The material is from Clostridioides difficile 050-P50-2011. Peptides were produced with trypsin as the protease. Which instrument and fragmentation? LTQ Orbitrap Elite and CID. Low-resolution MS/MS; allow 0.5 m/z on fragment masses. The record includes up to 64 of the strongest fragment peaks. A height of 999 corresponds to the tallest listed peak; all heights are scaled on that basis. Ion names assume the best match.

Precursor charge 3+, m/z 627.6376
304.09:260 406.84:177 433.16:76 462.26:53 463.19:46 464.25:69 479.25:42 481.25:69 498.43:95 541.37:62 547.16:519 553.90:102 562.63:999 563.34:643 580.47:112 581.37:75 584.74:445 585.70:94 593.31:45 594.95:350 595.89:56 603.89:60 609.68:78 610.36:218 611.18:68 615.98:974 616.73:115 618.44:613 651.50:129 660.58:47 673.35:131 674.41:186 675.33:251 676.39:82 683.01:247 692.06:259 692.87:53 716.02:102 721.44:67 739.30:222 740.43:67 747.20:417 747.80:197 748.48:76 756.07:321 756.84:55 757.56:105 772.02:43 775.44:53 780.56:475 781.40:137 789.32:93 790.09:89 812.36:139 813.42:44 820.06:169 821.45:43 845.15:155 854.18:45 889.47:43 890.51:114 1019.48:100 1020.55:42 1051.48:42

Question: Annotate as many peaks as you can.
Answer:
* 304.09 = y(2) +ER
* 433.16 = y(3) +E
* 675.33 = y(5) +IE
* 812.36 = y(6) +H
* 406.84 = y(6)++
* 562.63 = y(9)++ +PSQ
* 692.06 = y(11)++ +EE
* 756.07 = y(12)++ +Q
* 820.06 = y(13)++ +K
* 547.16 = y(13)+++
* 584.74 = y(14)+++ +I
* 757.56 = b(6)
* 603.89 = b(10)++
* 660.58 = b(11)++ +I
* 789.32 = b(13)++ +EE
* 553.90 = y(9)-H2O++
* 618.44 = y(10)-H2O++
* 683.01 = y(11)-H2O++
* 481.25 = b(4)-H2O
* 610.36 = b(5)-H2O
* 739.30 = b(6)-H2O
* 1051.48 = b(9)-H2O
* 594.95 = b(10)-H2O++
* 651.50 = b(11)-H2O++
* 716.02 = b(12)-H2O++
* 780.56 = b(13)-H2O++
* 845.15 = b(14)-H2O++
* 611.18 = b(5)-H2O iso1
* 676.39 = y(5) iso1
* 813.42 = y(6) iso1

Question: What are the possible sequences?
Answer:
1. EIKQEEPSQHIEEER: very strong

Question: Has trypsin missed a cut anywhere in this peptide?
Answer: 1, on the C-terminal side of K3.

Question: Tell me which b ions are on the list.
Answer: b6, b10, b11 and b13.